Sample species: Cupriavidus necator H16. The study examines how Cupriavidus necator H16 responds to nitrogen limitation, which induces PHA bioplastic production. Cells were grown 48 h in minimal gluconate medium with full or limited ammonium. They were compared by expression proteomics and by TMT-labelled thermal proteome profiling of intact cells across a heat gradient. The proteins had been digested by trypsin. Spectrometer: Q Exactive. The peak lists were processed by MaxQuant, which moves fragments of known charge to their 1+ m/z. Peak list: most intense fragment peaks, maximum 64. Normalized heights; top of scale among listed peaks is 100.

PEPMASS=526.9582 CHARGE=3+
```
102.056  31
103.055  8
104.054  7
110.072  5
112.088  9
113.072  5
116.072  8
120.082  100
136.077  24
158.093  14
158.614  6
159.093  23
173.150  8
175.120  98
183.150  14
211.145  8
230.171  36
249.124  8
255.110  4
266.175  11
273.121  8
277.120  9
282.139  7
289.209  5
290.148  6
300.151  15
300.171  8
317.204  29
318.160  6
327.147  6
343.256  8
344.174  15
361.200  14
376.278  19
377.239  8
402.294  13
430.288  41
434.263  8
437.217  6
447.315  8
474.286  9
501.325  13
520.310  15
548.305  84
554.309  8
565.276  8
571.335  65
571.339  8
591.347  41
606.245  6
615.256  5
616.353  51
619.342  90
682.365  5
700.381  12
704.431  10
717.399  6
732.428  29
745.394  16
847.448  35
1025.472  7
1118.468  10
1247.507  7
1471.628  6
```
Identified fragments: [(102.056, "E immonium"), (112.088, "R-NH3 immonium"), (120.082, "F immonium"), (158.093, "y1-NH3"), (159.093, "W immonium"), (175.120, "y1"), (183.150, "internal PL-CO"), (211.145, "internal PL"), (230.171, "tag ion"), (249.124, "internal FE-CO"), (277.120, "internal FE"), (300.171, "internal LW"), (344.174, "y2-NH3"), (361.200, "y2"), (377.239, "b1"), (434.263, "b2"), (474.286, "y3"), (520.310, "a3"), (548.305, "b3"), (554.309, "y4-NH3"), (571.335, "y4"), (591.347, "a4"), (619.342, "b4"), (682.365, "y5-H2O"), (700.381, "y5"), (704.431, "a5"), (732.428, "b5"), (847.448, "y6")]
Possible sequences:
1. (tmt)-FGNALFEPLWR: 0.99
Mods: a TMT 6/10/11-plex tag on the N-terminus; Calculated monoisotopic mass: 1577.8557 Da; Mass error: -1.9 ppm; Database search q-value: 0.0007; Precursor neutral mass: 1577.853 Da